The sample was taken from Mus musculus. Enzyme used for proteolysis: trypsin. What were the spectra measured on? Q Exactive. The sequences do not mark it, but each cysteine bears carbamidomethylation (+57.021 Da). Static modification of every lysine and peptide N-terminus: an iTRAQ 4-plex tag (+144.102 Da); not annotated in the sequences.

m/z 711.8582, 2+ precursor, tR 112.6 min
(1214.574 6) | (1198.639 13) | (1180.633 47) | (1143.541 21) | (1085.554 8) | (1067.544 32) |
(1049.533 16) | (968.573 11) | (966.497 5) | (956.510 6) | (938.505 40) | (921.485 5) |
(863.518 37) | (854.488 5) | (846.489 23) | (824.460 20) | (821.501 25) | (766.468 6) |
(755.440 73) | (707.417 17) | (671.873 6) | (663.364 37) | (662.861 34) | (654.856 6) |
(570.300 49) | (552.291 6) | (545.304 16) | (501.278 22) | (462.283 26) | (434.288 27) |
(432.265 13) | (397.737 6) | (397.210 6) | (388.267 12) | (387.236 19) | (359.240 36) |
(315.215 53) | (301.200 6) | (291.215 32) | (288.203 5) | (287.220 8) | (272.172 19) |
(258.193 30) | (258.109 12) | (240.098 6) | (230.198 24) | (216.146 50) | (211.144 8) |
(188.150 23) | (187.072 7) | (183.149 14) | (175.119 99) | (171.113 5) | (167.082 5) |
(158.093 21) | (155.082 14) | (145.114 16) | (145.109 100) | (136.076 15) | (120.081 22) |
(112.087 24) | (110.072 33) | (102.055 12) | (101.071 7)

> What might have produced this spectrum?
1. LENS[+79.9663]PLGEALR (confident)

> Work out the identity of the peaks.
175.119 y1; 288.203 y2; 359.240 y3; 545.304 y5; 755.440 y7; 258.193 b1; 387.236 b2; 501.278 b3; 158.093 y1-NH3; 824.460 y8-H3PO4; 938.505 y9-H3PO4; 1067.544 y10-H3PO4; 570.300 b4-H3PO4; 966.497 b8-H3PO4; 230.198 a1; 240.098 internal GEA-H2O; 258.109 internal GEA; 397.210 internal PLGE; 102.055 immonium E; 112.087 immonium R-NH3; 145.109 cleaved tag

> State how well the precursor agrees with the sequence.
Taking 711.8591 as the calculated m/z, the error equals -1.3 ppm.

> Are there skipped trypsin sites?
It has none.

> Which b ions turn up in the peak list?
b1, b2 and b3.